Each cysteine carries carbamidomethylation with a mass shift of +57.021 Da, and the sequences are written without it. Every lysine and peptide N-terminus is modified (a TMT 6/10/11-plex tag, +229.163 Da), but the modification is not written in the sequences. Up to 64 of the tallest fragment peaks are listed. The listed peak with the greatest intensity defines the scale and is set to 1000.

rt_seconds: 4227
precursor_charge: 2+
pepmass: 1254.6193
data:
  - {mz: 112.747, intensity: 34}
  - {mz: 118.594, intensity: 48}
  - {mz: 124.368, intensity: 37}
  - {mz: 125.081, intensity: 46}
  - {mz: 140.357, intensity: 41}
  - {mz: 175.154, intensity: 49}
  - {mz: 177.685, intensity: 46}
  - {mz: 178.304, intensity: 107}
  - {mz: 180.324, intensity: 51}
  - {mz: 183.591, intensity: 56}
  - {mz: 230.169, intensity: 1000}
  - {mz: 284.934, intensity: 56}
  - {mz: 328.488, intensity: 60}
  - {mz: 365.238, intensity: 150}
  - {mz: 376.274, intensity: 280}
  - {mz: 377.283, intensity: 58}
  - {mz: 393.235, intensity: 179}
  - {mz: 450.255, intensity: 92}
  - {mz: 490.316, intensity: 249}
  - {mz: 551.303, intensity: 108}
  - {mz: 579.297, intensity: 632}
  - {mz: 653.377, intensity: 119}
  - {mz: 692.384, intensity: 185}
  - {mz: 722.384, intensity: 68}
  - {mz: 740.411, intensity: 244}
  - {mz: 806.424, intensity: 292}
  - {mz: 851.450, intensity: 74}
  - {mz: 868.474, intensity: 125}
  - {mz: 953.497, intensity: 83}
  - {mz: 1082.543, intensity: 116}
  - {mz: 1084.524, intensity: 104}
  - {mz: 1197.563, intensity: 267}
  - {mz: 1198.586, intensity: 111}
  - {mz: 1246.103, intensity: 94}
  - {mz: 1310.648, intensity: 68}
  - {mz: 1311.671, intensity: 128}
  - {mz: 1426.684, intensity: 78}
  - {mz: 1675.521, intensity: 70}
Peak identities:
mz,ion
376.274,y1 +K
490.316,y2 +N
653.377,y3 +Y
740.411,y4 +S
868.474,y5 +Q
1198.586,y8 +NSE
1311.671,y9 +L
1426.684,y10 +D
393.235,b1 +Y
450.255,b2 +G
579.297,b3 +E
692.384,b4 +I
806.424,b5 +N
953.497,b6 +F
1082.543,b7 +E
1197.563,b8 +D
1310.648,b9 +L
851.450,y5-NH3
365.238,a1
551.303,a3
1246.103,parent-NH3++
230.169,intact tag
Best candidate: YGEINFEDLNSEQSYNK [99%]
Mods: only the fixed ones | Error: +0.7 ppm | Matched intensity: 83% | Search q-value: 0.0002 | From protein: Retinol dehydrogenase 14 (Rdh14, Q9ERI6) | Residues: 195-211 | Observed mass: 2507.224 Da | Order not fixed by the main ion series: N10-E12

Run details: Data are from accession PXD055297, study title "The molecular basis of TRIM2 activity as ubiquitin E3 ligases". Species in the dataset: Homo sapiens and Mus musculus. The sample: method: TMT isobaric labelling, high pH reversed-phase fractionation, nanoLC-MS/MS DDA; fraction: fraction 10. The protein sample was treated with trypsin for digestion. Precursors were fragmented using HCD.